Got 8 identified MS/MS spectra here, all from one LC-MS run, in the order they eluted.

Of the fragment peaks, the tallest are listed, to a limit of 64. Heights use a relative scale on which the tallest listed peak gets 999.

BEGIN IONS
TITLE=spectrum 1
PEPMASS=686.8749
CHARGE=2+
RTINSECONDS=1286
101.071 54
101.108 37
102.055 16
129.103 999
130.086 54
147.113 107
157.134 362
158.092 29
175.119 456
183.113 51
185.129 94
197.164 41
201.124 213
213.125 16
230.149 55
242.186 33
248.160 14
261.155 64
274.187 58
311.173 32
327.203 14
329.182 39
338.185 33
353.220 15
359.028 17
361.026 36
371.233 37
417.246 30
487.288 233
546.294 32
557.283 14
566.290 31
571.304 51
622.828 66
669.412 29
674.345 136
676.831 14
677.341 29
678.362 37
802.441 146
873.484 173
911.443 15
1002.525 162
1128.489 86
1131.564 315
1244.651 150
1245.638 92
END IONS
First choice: KLEEAKQEIER
Assignment confidence: near certain
Also possible: none found
Monoisotopic mass: 1371.7358 Da; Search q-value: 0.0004; Precursor neutral mass: 1371.735 Da; Order not shown by the fragments: I9-E10
Peak identities:
175.119,y1
417.246,y3
546.294,y4
674.345,y5
802.441,y6
873.484,y7
1002.525,y8
1131.564,y9
566.290,y9^2
1244.651,y10
622.828,y10^2
242.186,b2
371.233,b3
571.304,b5
158.092,y1-NH3
557.283,y9-H2O^2
353.220,b3-H2O
101.108,a1
678.362,prec-NH3^2
311.173,EAK-H2O internal
329.182,EAK internal
101.071,imm. Q
102.055,imm. E

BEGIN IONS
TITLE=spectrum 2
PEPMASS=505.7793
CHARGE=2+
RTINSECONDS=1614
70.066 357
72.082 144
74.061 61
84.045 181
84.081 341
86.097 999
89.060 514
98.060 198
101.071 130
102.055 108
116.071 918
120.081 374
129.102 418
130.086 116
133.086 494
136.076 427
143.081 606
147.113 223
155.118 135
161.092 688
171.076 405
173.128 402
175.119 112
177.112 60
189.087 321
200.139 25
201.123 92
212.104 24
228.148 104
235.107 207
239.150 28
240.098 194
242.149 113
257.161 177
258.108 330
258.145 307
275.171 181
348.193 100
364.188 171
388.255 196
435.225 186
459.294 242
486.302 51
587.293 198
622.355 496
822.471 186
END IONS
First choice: STSIYALQK
Assignment confidence: near certain
Also possible: none found
Monoisotopic mass: 1009.5444 Da; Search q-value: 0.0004; Precursor neutral mass: 1009.544 Da; Order not shown by the fragments: S1-T2, S3-I4
Peak identities:
147.113,y1
275.171,y2
388.255,y3
459.294,y4
622.355,y5
822.471,y7
189.087,b2
129.102,y1-H2O
130.086,y1-NH3
257.161,y2-H2O
258.145,y2-NH3
171.076,b2-H2O
258.108,b3-H2O
161.092,a2
173.128,SI-CO internal
201.123,SI internal
235.107,YA internal
242.149,LQ internal
348.193,IYA internal
364.188,SIY internal
435.225,SIYA internal
74.061,imm. T
84.045,imm. Q-NH3
84.081,imm. K-NH3
86.097,imm. L/I
101.071,imm. Q
136.076,imm. Y

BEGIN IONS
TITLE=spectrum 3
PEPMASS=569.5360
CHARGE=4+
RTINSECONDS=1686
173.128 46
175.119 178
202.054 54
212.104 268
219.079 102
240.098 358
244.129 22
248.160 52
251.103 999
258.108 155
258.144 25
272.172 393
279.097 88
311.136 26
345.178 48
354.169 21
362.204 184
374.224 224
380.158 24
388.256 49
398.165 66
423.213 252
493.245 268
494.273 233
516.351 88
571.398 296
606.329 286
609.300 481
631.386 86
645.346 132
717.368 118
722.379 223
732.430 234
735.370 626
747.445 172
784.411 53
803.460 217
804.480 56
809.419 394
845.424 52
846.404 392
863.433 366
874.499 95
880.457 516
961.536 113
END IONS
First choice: AM[+15.9949]ENPNVAKDDLSAATDKLQK
Assignment confidence: very likely
Also possible: none found
Monoisotopic mass: 2274.1162 Da; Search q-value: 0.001; Precursor neutral mass: 2274.115 Da; Order not shown by the fragments: E3-L12, L19-K21
Peak identities:
388.256,y3
516.351,y4
631.386,y5
732.430,y6
803.460,y7
874.499,y8
961.536,y9
735.370,y20^3
219.079,b2
258.144,y2-NH3
398.165,b4-CH4SO

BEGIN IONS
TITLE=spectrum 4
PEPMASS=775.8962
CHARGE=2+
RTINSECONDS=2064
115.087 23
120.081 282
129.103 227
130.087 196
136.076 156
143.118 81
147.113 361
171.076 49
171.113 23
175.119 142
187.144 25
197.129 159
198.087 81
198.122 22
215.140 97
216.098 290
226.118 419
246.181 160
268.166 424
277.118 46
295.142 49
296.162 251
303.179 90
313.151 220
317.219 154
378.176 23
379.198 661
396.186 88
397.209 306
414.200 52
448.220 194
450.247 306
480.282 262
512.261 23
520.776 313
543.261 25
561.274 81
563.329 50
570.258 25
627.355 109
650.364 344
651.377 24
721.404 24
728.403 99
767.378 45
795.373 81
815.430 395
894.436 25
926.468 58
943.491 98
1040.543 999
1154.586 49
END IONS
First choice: [-17.0265]-QAITNPQSTFYAVK
Assignment confidence: near certain
Also possible: none found
Monoisotopic mass: 1549.7777 Da; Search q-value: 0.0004; Precursor neutral mass: 1549.778 Da; Order not shown by the fragments: Q1-I3
Peak identities:
147.113,y1
246.181,y2
317.219,y3
480.282,y4
627.355,y5
728.403,y6
815.430,y7
943.491,y8
1040.543,y9
520.776,y9^2
1154.586,y10
296.162,b3
397.209,b4
129.103,y1-H2O
130.087,y1-NH3
926.468,y8-NH3
512.261,y9-NH3^2
379.198,b4-H2O
268.166,a3
767.378,prec-NH3^2
143.118,AV-CO internal
171.113,AV internal
187.144,IT-CO internal
197.129,IT-H2O internal
198.087,TN-H2O internal
198.122,PQ-CO internal
215.140,IT internal
216.098,TN internal
226.118,PQ internal
295.142,TNP-H2O internal
313.151,TNP internal
414.200,PQST internal
120.081,imm. F
136.076,imm. Y

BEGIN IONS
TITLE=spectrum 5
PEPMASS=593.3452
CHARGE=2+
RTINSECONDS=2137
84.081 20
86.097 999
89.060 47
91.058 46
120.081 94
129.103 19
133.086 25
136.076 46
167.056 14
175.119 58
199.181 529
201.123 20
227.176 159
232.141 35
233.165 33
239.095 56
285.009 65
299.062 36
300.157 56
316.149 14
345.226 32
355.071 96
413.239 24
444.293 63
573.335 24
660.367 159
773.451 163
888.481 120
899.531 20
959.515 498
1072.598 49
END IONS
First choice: IIADLSEVIGR
Assignment confidence: near certain
Also possible: none found
Monoisotopic mass: 1184.6765 Da; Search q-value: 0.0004; Precursor neutral mass: 1184.676 Da; Order not shown by the fragments: none
Peak identities:
175.119,y1
232.141,y2
345.226,y3
444.293,y4
573.335,y5
660.367,y6
773.451,y7
888.481,y8
959.515,y9
1072.598,y10
227.176,b2
413.239,b4
199.181,a2
201.123,LS internal
300.157,IAD internal
316.149,DLS internal
86.097,imm. L/I

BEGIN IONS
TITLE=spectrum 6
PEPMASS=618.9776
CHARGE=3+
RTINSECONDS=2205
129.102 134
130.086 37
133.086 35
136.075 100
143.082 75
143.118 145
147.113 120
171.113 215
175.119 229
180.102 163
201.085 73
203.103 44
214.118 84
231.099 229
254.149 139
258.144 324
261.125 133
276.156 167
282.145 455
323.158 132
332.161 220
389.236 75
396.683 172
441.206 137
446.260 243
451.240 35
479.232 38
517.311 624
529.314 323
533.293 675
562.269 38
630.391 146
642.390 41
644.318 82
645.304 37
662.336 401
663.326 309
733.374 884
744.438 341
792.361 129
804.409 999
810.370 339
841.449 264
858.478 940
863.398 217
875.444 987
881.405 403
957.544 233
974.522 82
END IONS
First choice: LM[+15.9949]AFTTEAVAAAESGLEK
Assignment confidence: near certain
Also possible: none found
Monoisotopic mass: 1853.9081 Da; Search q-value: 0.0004; Precursor neutral mass: 1853.911 Da; Order not shown by the fragments: L1-M2, T5-E7
Peak identities:
147.113,y1
276.156,y2
389.236,y3
446.260,y4
533.293,y5
662.336,y6
733.374,y7
804.409,y8
875.444,y9
974.522,y10
261.125,b2
332.161,b3
479.232,b4
810.370,b7
881.405,b8
129.102,y1-H2O
130.086,y1-NH3
258.144,y2-H2O
644.318,y6-H2O
645.304,y6-NH3
323.158,y6-NH3^2
562.269,b5-H2O
792.361,b7-H2O
863.398,b8-H2O
451.240,a4
143.082,AA internal
143.118,AV-CO internal
171.113,AV internal
201.085,EA internal
203.103,TT internal
214.118,AAA internal
231.099,TE internal

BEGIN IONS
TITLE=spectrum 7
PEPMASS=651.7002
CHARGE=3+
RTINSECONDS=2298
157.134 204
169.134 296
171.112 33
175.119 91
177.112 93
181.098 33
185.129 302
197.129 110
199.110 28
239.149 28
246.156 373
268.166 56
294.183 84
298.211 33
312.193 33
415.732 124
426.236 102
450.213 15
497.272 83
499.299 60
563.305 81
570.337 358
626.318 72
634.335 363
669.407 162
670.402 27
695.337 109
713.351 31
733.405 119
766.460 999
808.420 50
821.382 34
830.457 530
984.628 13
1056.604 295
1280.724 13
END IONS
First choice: ALLPTINAESIPVALQM[+15.9949]R
Assignment confidence: very likely
Also possible: none found
Monoisotopic mass: 1952.0765 Da; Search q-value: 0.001; Precursor neutral mass: 1952.079 Da; Order not shown by the fragments: A1-L2, P4-I11, A14-L15, Q16-M17
Peak identities:
175.119,y1
450.213,y3
634.335,y5
733.405,y6
830.457,y7
415.732,y7^2
185.129,b2
298.211,b3
499.299,y4-CH4SO
570.337,y5-CH4SO
669.407,y6-CH4SO
766.460,y7-CH4SO
157.134,a2
268.166,PVA internal
294.183,LPT-H2O internal
312.193,LPT internal
426.236,PTIN internal
497.272,PTINA internal
626.318,PTINAE internal

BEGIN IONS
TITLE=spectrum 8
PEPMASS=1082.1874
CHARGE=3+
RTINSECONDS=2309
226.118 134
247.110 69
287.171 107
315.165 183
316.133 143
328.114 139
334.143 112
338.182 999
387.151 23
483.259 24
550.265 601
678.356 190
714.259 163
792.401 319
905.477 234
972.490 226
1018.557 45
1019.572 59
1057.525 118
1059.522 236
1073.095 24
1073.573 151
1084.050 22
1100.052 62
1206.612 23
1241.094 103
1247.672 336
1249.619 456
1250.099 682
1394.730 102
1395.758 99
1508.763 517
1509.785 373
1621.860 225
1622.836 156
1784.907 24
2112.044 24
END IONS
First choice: GTGVVM[+15.9949]SVPSDSPDDYINFTQLLNKPDYR
Assignment confidence: near certain
Also possible: none found
Monoisotopic mass: 3243.5394 Da; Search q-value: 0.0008; Precursor neutral mass: 3243.540 Da; Order not shown by the fragments: G1-V4, V5-V8, P9-D11, P13-D15, T20-Q21, P26-D27, Y28-R29
Peak identities:
338.182,y2
550.265,y4
678.356,y5
792.401,y6
905.477,y7
1018.557,y8
1247.672,y10
1394.730,y11
1508.763,y12
1621.860,y13
1784.907,y14
2112.044,y17
1100.052,y18^2
1249.619,y21^2
315.165,b4
1241.094,y21-NH3^2
287.171,a4
247.110,VM[+15.9949] internal
316.133,VM[+15.9949]S-H2O internal
328.114,PDD internal
334.143,VM[+15.9949]S internal
387.151,PSDS internal

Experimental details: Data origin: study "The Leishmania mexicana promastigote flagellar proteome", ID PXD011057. Organism: Leishmania mexicana MHOM/GT/2001/U1103. Recorded for this sample: run type: fraction series; time: promastigote stage; material: deflagellated cell bodies; extract: detergent-soluble (1% octylglucoside supernatant); fraction: gel slice 3. The digestion used trypsin. Mass spectrometer used: Q Exactive.